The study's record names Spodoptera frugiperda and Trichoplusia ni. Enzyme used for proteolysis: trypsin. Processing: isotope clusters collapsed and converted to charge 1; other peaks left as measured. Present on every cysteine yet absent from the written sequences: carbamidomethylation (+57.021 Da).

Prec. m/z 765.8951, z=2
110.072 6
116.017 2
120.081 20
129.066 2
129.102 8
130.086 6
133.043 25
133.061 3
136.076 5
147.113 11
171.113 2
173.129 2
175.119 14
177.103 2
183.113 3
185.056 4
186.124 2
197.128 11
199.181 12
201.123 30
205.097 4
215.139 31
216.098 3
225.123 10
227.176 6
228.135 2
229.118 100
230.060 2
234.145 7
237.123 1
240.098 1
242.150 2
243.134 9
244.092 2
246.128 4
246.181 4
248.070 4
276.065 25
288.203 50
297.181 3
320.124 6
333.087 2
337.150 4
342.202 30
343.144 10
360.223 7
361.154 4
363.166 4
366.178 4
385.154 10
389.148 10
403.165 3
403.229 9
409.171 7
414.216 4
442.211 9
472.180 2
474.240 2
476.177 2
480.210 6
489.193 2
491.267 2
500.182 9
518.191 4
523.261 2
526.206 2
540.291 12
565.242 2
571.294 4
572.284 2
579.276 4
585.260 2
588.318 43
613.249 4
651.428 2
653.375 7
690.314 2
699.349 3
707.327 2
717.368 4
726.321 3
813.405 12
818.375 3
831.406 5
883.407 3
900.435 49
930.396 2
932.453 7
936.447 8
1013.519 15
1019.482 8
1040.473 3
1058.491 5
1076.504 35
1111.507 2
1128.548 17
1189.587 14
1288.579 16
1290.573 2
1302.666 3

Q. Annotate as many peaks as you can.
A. 147.113 = y1 | 246.181 = y2 | 360.223 = y3 | 491.267 = y4 | 588.318 = y5 | 717.368 = y6 | 831.406 = y7 | 932.453 = y8 | 1019.482 = y9 | 1076.504 = y10 | 1189.587 = y11 | 1302.666 = y12 | 229.118 = b2 | 342.202 = b3 | 129.102 = y1-H2O | 130.086 = y1-NH3 | 474.240 = y4-NH3 | 571.294 = y5-NH3 | 699.349 = y6-H2O | 1058.491 = y10-H2O | 201.123 = a2 | 343.144 = int(PMN) | 442.211 = int(PMNV)

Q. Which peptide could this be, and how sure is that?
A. VEILGSTNEPMNVK [near certain, 99%]

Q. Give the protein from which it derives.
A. Pseudouridylate synthase TRUB2, mitochondrial (LOC118262883, A0A9R0EFY3, Spodoptera frugiperda), residues 55 to 68; the same sequence is also encoded elsewhere (other genes: 1).

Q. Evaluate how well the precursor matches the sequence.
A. The m/z calculates to 765.8952, so the error is -0.2 ppm.

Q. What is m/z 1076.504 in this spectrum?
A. The m/z 1076.504 peak is y10, meaning the last 10 residues (GSTNEPMNVK), charge 1+.